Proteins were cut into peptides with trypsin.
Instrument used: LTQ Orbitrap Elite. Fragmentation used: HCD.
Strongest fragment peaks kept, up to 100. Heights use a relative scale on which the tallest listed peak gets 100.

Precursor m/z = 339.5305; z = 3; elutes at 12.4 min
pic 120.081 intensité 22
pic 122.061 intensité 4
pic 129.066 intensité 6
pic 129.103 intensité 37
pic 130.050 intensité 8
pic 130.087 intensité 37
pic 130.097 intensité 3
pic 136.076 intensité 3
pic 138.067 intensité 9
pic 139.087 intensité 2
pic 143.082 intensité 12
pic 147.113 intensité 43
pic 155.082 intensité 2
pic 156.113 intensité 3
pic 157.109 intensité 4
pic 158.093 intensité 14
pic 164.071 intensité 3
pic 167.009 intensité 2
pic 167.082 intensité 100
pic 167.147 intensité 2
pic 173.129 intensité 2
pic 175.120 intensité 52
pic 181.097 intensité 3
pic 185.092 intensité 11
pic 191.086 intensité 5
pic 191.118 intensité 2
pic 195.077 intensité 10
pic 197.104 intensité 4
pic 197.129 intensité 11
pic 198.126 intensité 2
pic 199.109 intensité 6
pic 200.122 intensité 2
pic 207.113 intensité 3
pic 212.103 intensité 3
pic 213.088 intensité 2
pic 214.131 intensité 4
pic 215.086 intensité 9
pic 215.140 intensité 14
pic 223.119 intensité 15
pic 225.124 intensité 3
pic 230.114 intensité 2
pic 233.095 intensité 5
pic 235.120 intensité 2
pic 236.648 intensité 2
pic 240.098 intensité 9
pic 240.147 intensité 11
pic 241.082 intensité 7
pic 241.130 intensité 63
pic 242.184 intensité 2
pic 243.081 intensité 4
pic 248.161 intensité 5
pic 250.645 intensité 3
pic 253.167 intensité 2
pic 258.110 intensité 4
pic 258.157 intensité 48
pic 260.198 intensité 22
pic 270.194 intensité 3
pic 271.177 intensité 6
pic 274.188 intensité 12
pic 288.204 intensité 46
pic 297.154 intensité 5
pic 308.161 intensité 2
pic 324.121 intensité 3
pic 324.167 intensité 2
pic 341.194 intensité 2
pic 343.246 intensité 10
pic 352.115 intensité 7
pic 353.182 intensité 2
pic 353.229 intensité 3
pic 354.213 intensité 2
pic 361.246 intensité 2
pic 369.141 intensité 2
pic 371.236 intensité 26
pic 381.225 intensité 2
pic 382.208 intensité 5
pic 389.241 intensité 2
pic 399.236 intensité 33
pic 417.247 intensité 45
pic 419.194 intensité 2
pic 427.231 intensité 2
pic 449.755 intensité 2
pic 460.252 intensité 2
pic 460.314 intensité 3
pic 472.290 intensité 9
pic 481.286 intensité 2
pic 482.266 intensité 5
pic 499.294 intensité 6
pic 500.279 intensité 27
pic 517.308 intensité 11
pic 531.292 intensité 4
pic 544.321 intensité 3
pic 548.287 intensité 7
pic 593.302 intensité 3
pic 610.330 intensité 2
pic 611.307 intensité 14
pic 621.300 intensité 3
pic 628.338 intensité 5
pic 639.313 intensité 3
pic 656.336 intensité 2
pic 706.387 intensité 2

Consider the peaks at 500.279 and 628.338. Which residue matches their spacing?
The residue mass of glutamine (Q) is 128.059, which matches the gap of 128.059.

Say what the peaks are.
y1 (147.113), y2 (260.198), y3 (389.241), b2 (258.157), b4 (500.279), b4(2+) (250.645), b5 (628.338), y1-18 (129.103), y1-17 (130.087), y4-18 (499.294), y7-17(2+) (449.755), b2-18 (240.147), b2-17 (241.130), b3-18 (353.229), b3-17 (354.213), b5-18 (610.330), a3 (343.246), a4 (472.290), int. RLE-18 (381.225), int. RLE (399.236)

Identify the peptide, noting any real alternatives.
TRLEQELK (firm, 99%)

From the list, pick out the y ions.
y1, y2 and y3.